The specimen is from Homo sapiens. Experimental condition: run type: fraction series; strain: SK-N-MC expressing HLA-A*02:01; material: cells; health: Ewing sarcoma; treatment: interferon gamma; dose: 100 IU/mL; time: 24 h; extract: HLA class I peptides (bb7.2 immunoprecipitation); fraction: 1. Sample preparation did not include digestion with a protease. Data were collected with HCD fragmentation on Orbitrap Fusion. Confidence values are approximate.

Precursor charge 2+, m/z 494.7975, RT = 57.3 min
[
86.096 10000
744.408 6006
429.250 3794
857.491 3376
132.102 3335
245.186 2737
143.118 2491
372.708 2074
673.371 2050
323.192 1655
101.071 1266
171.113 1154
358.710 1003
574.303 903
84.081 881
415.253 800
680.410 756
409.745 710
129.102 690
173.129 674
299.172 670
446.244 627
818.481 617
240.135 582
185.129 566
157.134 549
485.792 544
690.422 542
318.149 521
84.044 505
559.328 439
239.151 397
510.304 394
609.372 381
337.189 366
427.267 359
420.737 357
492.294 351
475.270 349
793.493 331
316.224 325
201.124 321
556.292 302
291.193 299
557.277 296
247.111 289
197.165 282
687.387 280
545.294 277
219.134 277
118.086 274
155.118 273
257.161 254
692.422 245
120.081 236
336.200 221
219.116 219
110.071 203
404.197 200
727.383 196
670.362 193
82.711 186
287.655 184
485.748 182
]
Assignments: {"132.10": "y1", "245.19": "y2", "316.22": "y3", "690.42": "y6", "818.48": "y7", "409.75": "y7²⁺", "171.11": "b2", "299.17": "b3", "427.27": "b4", "574.30": "b5", "287.66": "b5²⁺", "673.37": "b6", "337.19": "b6²⁺", "744.41": "b7", "372.71": "b7²⁺", "857.49": "b8", "429.25": "b8²⁺", "510.30": "b5-CH4SO", "556.29": "b5-H2O", "557.28": "b5-NH3", "609.37": "b6-CH4SO", "680.41": "b7-CH4SO", "727.38": "b7-NH3", "793.49": "b8-CH4SO", "420.74": "b8-NH3²⁺", "143.12": "a2", "485.79": "precursor-H2O²⁺", "157.13": "internal-AL-CO", "185.13": "internal-AL", "219.12": "internal-M[+15.9949]V-CO", "247.11": "internal-M[+15.9949]V", "257.16": "internal-QK", "318.15": "internal-M[+15.9949]VA", "404.20": "internal-QKM[+15.9949]", "446.24": "internal-KM[+15.9949]VA", "84.04": "imm Q-NH3", "84.08": "imm K-NH3", "86.10": "imm L/I", "101.07": "imm Q"}
ID: GLQKM[+15.9949]VALL
Match confidence: 0.99
Mods: oxidation on M5
Molecular formula: C44H81N11O12S
Theoretical neutral mass: 987.5787 Da
Protein: Catenin beta-1 (CTNNB1, P35222)
Residues: 278-286
Taxon: Homo sapiens
Stretches of unproven order: G1-L2